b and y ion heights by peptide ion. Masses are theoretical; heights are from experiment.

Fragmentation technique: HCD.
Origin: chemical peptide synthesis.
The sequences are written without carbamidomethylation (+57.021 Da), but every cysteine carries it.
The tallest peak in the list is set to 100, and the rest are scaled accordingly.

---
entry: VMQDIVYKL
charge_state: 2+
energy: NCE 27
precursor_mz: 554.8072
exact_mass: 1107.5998
mz: [132.10, 231.12, 260.20, 359.17, 423.26, 439.75, 474.20, 489.26, 505.27, 522.33, 587.29, 635.41, 686.35, 750.44, 849.42, 878.50, 977.51, 1009.54]
intensity: [5, 33, 30, 8, 25, 10, 9, 2, 16, 21, 12, 14, 6, 35, 5, 100, 4, 36]
ion: ["y1", "b2", "y2", "b3", "y3", "y7++", "b4", "b8++", "y8++", "y4", "b5", "y5", "b6", "y6", "b7", "y7", "b8", "y8"]

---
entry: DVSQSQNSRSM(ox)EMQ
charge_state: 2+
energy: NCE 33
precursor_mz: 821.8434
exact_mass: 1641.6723
mz: [147.08, 215.10, 278.12, 302.13, 430.19, 517.23, 607.25, 618.77, 683.29, 714.80, 759.33, 797.33, 884.36, 998.40, 1002.46, 1089.49, 1126.46, 1213.49, 1236.53, 1365.57, 1428.58, 1496.61]
intensity: [100, 77, 49, 18, 10, 15, 6, 4, 7, 4, 4, 10, 21, 29, 14, 7, 19, 43, 5, 10, 4, 5]
ion: ["y1", "b2", "y2", "b3", "b4", "b5", "y10++", "b11++", "b12++", "y12++", "b7", "y6", "y7", "y8", "b9", "b10", "y9", "y10", "b11", "b12", "y12", "b13"]

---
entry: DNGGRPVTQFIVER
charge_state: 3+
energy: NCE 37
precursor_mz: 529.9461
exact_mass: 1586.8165
mz: [175.12, 202.12, 230.08, 258.66, 287.10, 304.16, 403.23, 500.22, 516.31, 544.81, 663.38, 679.88, 736.90, 791.44, 797.39, 892.49, 925.45, 991.56, 1088.61]
intensity: [77, 2, 17, 3, 2, 21, 91, 6, 76, 4, 83, 100, 4, 20, 7, 14, 12, 2, 17]
ion: ["y1", "y3++", "b2", "y4++", "b3", "y2", "y3", "b5", "y4", "y9++", "y5", "y12++", "y13++", "y6", "b8", "y7", "b9", "y8", "y9"]

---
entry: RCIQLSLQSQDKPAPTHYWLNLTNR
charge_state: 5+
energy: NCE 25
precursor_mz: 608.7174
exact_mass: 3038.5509
mz: [159.07, 175.12, 279.64, 317.14, 336.19, 379.70, 390.21, 430.22, 503.29, 528.28, 558.28, 608.65, 608.81, 609.32, 617.34, 654.34, 671.37, 681.01, 707.86, 723.70, 729.38, 743.38, 758.40, 761.39, 790.40, 791.91, 828.10, 855.96, 871.48, 916.50, 1021.02, 1079.56]
intensity: [1, 1, 9, 2, 2, 4, 3, 9, 1, 1, 22, 31, 54, 100, 4, 3, 7, 7, 2, 15, 2, 3, 3, 18, 27, 7, 14, 3, 3, 4, 2, 1]
ion: ["b2++", "y1", "b4++", "b2", "b5++", "b6++", "y3", "b3", "y4", "y13+++", "b4", "b16+++", "y9++", "y15+++", "y5", "b17+++", "b5", "y17+++", "y11++", "y18+++", "b12++", "y12++", "b6", "y19+++", "y20+++", "y13++", "y21+++", "y14++", "b7", "y7", "y17++", "y8"]

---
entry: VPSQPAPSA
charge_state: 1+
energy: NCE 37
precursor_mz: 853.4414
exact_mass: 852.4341
mz: [177.09, 197.13, 274.14, 284.16, 345.18, 412.22, 442.23, 509.27, 570.29, 580.31, 754.37]
intensity: [5, 14, 100, 8, 10, 25, 16, 5, 1, 8, 1]
ion: ["y2", "b2", "y3", "b3", "y4", "b4", "y5", "b5", "y6", "b6", "y8"]

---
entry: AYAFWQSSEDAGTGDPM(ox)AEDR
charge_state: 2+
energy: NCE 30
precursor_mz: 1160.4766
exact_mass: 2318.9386
mz: [175.12, 235.11, 290.15, 306.14, 453.21, 639.29, 734.31, 906.36, 1064.43, 1135.47, 1250.50, 1379.54, 1466.57, 1553.60]
intensity: [12, 31, 8, 55, 9, 24, 100, 11, 18, 11, 10, 8, 9, 11]
ion: ["y1", "b2", "y2", "b3", "b4", "b5", "y6", "y8", "y10", "y11", "y12", "y13", "y14", "y15"]

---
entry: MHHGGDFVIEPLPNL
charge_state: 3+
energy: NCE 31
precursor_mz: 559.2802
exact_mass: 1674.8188
mz: [132.10, 246.14, 269.11, 318.12, 343.20, 391.66, 406.17, 441.19, 456.28, 497.73, 553.33, 562.25, 610.78, 635.24, 667.32, 682.38, 772.87, 772.90, 782.30, 795.46, 881.37, 994.46, 1123.50, 1333.64]
intensity: [27, 16, 2, 3, 100, 15, 6, 39, 2, 25, 12, 25, 23, 10, 6, 4, 3, 3, 32, 1, 57, 15, 26, 4]
ion: ["y1", "y2", "b2", "b6++", "y3", "b7++", "b3", "b8++", "y4", "b9++", "y5", "b10++", "b11++", "b6", "b12++", "y6", "b14++", "y14++", "b7", "y7", "b8", "b9", "b10", "b12"]

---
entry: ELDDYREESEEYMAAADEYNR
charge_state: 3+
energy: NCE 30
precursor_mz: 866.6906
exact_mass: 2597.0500
mz: [175.12, 243.13, 289.16, 452.23, 581.27, 633.76, 696.29, 698.28, 767.33, 779.81, 792.35, 838.37, 845.33, 880.85, 909.41, 921.39, 1040.45, 1050.44, 1063.44, 1137.47, 1178.47, 1203.51, 1266.51, 1332.55, 1395.55, 1558.62]
intensity: [10, 5, 7, 17, 39, 7, 55, 24, 82, 13, 2, 100, 1, 2, 97, 5, 40, 11, 5, 7, 8, 10, 13, 2, 45, 15]
ion: ["y1", "b2", "y2", "y3", "y4", "b10++", "y5", "b11++", "y6", "b12++", "b6", "y7", "b13++", "b14++", "y8", "b7", "y9", "b8", "y17++", "b9", "y19++", "y10", "b10", "y11", "b11", "b12"]

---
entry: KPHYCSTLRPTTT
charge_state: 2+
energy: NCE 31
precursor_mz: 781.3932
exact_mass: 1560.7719
mz: [221.11, 226.15, 363.21, 419.21, 526.28, 572.29, 575.31, 668.82, 688.40, 717.35, 721.86, 789.45, 876.48, 1036.51, 1199.57, 1336.63, 1433.68]
intensity: [3, 22, 9, 9, 8, 2, 5, 100, 3, 34, 3, 5, 16, 54, 62, 31, 12]
ion: ["y2", "b2", "b3", "y4", "b4", "b9++", "y5", "y11++", "y6", "y12++", "b12++", "y7", "y8", "y9", "y10", "y11", "y12"]

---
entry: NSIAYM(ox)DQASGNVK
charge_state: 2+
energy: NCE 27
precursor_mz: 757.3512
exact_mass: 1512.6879
mz: [147.11, 202.08, 246.18, 315.17, 360.22, 386.20, 417.25, 483.22, 504.28, 549.27, 564.75, 575.31, 600.27, 656.81, 700.33, 703.37, 811.33, 818.40, 939.39, 965.44, 1010.42, 1097.46, 1128.50, 1199.54, 1268.52, 1312.62, 1367.59]
intensity: [9, 39, 5, 70, 4, 28, 13, 4, 21, 4, 19, 18, 8, 18, 3, 15, 1, 36, 1, 44, 2, 1, 68, 100, 1, 8, 2]
ion: ["y1", "b2", "y2", "b3", "y3", "b4", "y4", "y9++", "y5", "b5", "y10++", "y6", "y11++", "y12++", "y13++", "y7", "b7", "y8", "b8", "y9", "b9", "b10", "y10", "y11", "b12", "y12", "b13"]

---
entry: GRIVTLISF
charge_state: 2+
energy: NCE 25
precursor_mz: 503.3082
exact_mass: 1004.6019
mz: [166.09, 253.12, 366.20, 377.25, 420.77, 426.28, 527.33, 640.41, 679.40, 753.50, 840.53]
intensity: [68, 83, 4, 5, 8, 4, 3, 43, 4, 100, 36]
ion: ["y1", "y2", "y3", "b7++", "b8++", "b4", "b5", "b6", "y6", "b7", "b8"]

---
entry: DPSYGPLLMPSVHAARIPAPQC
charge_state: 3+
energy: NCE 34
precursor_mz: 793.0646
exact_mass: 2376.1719
mz: [179.05, 213.09, 300.12, 307.11, 404.16, 421.22, 463.18, 475.20, 492.26, 520.20, 560.79, 572.25, 610.32, 617.26, 653.84, 685.33, 702.36, 730.34, 767.88, 768.88, 824.43, 841.43, 843.42, 880.97, 903.47, 912.47, 929.49, 958.01, 974.47, 983.51, 1039.54, 1083.05, 1120.57, 1158.55, 1219.64, 1306.67, 1403.72]
intensity: [41, 60, 100, 7, 95, 7, 7, 6, 4, 30, 17, 23, 3, 1, 2, 5, 43, 5, 21, 6, 8, 8, 8, 3, 1, 19, 15, 16, 3, 27, 4, 2, 26, 1, 2, 3, 10]
ion: ["y1", "b2", "b3", "y2", "y3", "y7++", "b4", "y4", "y9++", "b5", "y10++", "y5", "y11++", "b6", "y12++", "y6", "y13++", "b7", "y14++", "b15++", "y15++", "y7", "b8", "y16++", "b17++", "y8", "y17++", "y18++", "b9", "y9", "y19++", "y20++", "y10", "b11", "y11", "y12", "y13"]

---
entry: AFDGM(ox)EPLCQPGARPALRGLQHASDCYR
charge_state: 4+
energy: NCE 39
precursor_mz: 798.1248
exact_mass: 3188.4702
mz: [175.12, 219.11, 334.14, 338.18, 391.16, 454.69, 498.21, 624.32, 675.68, 700.27, 718.36, 718.69, 738.36, 771.31, 771.71, 809.40, 822.41, 841.75, 884.77, 908.37, 1013.01, 1036.43, 1206.53]
intensity: [35, 21, 6, 5, 5, 5, 66, 2, 23, 11, 7, 9, 2, 14, 15, 16, 22, 100, 20, 11, 6, 3, 9]
ion: ["y1", "b2", "b3", "y2", "b4", "y7++", "y3", "y16+++", "y18+++", "y5", "y19+++", "b20+++", "y12++", "y6", "y20+++", "y21+++", "y14++", "y22+++", "y23+++", "y7", "y18++", "y8", "y10"]